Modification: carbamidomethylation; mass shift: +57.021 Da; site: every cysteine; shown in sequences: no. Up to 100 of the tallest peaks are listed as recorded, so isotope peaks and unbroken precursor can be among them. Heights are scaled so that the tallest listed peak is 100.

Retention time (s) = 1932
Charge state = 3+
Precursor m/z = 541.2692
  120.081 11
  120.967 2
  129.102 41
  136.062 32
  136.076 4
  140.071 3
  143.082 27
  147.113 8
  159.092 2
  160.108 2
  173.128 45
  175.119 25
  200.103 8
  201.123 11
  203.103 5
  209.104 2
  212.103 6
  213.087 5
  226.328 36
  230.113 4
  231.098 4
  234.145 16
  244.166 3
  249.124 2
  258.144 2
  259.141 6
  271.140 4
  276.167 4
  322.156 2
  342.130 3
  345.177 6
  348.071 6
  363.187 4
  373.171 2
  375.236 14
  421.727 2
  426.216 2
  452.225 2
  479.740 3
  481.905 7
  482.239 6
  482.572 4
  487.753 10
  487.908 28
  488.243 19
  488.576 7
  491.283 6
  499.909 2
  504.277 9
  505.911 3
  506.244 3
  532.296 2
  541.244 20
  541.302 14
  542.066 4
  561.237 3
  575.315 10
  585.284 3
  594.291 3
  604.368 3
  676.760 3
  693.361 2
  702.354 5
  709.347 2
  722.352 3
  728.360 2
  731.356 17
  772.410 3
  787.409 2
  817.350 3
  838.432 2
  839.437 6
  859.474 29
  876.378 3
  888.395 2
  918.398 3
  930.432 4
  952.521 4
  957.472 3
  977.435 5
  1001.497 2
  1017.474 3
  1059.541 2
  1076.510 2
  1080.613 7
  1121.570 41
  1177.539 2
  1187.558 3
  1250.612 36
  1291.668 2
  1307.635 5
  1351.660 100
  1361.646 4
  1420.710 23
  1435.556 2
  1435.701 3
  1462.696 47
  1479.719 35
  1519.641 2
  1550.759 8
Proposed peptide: AAQTEFDRQAEVTR
Reliability: 99%
Formula: C67H108N22O25; Monoisotopic mass: 1620.7856 Da; Precursor error: +0.1 ppm; Intensity explained: 49%; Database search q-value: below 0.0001; Protein: Endophilin-B2 (Sh3glb2, Q5PPJ9); Location: 227-240; Precursor neutral mass: 1620.786 Da
Marked peaks: imm F at 120.081, b2 at 143.082, y1 at 175.119, AQ internal at 200.103, TE-CO internal at 203.103, QT-H2O internal at 212.103, TE-H2O internal at 213.087, QT internal at 230.113, TE internal at 231.098, y2-NH3 at 259.141, b3 at 271.140, y2 at 276.167, y3 at 375.236, y7-NH3²⁺ at 421.727, y8²⁺ at 487.753, y4 at 504.277, y5 at 575.315, y12-H2O²⁺ at 731.356, y7 at 859.474, y8-NH3 at 957.472, y9 at 1121.570, y10 at 1250.612, y11 at 1351.660, y12-NH3 at 1462.696, y12 at 1479.719, y13 at 1550.759
Probable co-eluting peptide: TVEMRDGEVIKESK, charge 3, m/z 540.95; its peaks: y1 at 147.113, b2 at 201.123, y2 at 234.145, y3 at 363.187, y4 at 491.283, y5 at 604.368, b8 at 918.398, b9 at 1017.474, y11 at 1291.668, y12 at 1420.710

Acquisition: The sample derives from Rattus norvegicus. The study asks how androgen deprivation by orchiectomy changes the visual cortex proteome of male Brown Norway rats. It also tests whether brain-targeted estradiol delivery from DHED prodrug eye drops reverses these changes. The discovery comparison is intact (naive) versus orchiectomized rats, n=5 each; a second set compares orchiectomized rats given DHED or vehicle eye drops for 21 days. Recorded for this sample: strain: Brown Norway; material: visual cortex. The digest was prepared with trypsin. Instrument | Orbitrap Exploris 480.